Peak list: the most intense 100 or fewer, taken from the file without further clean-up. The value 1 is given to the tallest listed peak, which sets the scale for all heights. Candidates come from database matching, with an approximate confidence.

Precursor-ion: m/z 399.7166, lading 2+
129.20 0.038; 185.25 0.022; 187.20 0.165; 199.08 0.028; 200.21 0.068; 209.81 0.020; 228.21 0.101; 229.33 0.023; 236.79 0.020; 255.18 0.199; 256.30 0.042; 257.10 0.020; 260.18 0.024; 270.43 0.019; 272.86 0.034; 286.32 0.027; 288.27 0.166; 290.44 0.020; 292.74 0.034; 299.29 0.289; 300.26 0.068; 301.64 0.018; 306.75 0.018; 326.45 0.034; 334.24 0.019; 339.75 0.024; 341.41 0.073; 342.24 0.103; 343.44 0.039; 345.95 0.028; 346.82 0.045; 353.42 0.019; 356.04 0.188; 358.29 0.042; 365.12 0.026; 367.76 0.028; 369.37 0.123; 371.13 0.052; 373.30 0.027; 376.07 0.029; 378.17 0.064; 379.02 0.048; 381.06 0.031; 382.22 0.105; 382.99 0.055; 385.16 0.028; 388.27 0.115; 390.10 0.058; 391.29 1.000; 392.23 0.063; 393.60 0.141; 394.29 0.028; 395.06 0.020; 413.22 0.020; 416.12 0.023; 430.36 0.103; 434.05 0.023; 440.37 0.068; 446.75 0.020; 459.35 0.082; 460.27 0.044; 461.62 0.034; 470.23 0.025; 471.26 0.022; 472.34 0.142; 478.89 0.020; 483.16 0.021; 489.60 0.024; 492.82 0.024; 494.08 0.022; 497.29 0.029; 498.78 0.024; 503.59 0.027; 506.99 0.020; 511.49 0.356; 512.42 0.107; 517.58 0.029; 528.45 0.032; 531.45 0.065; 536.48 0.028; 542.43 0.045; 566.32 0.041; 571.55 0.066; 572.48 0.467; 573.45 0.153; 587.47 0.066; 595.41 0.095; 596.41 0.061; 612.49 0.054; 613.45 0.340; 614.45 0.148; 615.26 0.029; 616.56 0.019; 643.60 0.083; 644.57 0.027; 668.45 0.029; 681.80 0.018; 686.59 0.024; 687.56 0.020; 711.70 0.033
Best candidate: WTAAPPR
Est. probability: 0.85
Also possible: none in contention
Modifications: none
Elemental formula: C37H55N11O9
Precursor mass error: +0.3 ppm
Intensity explained: 19%
Bond coverage: 4 of 6
Precursor neutral mass: 797.419 Da
Order not fixed by the main ion series: P5-R7
Assignments: y_3 at 369.37, y_4 at 440.37, y_5 at 511.49, y_6 at 612.49, b_2 at 288.27, b_4 at 430.36, y_2-NH3 at 255.18, y_6-NH3 at 595.41, b_3-NH3 at 342.24, y_5 M+1 at 512.42

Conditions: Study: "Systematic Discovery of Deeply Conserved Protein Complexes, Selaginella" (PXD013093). Taxon: Selaginella moellendorffii. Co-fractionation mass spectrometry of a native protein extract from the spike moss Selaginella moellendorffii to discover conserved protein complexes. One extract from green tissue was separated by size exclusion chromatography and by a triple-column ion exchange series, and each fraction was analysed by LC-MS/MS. Experimental condition: run type: fraction series; material: green tissue; extract: native protein extract, size exclusion chromatography; fraction: SEC fraction 03. Proteolysis: trypsin. Mass spectrometer used: Orbitrap Fusion Lumos. Fragment masses are of low resolution, good to about 0.5 m/z.